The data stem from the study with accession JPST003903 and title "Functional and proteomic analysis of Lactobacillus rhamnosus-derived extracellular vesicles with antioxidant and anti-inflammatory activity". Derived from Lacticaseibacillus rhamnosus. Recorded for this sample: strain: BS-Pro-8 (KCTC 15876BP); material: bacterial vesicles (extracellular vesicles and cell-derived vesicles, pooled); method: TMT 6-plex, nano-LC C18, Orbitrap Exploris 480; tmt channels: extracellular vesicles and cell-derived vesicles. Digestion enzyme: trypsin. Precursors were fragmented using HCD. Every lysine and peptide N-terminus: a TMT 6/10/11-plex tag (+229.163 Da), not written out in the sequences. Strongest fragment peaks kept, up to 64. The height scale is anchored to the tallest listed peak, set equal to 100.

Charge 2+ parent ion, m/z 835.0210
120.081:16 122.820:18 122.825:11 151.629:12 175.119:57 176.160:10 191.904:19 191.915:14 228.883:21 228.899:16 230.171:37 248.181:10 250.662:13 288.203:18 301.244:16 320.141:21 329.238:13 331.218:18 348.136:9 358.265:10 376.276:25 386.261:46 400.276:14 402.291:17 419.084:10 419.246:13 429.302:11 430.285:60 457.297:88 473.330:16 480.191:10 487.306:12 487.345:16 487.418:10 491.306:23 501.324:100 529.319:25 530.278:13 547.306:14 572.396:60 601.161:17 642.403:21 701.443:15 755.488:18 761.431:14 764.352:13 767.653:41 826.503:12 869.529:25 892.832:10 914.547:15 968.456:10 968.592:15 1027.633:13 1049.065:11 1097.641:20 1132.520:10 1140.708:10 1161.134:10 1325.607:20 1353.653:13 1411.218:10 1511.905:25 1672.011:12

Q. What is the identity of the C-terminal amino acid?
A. K (lysine).

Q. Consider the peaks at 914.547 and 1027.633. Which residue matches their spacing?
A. Subtraction gives 113.086, which matches the residue mass of leucine or isoleucine (L/I) (113.084).

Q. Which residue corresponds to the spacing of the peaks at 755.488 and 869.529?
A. The step is 114.041; asparagine (N) has residue mass 114.043 and matches it.

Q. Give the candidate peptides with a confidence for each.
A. VAEILNVEPVK - very high

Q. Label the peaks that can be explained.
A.
230.17	cleaved tag
301.24	a1+
329.24	b1+
358.27	y1-H2O+
376.28	y1+
400.28	b2+
501.32	a3+
529.32	b3+
572.40	y3+
642.40	b4+
701.44	y4+
755.49	b5+
826.50	precursor-NH3++
869.53	b6+
914.55	y6+
968.59	b7+
1027.63	y7+
1097.64	b8+

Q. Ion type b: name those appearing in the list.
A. b1, b2, b3, b4, b5, b6, b7 and b8.

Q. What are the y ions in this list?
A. y1, y3, y4, y6 and y7.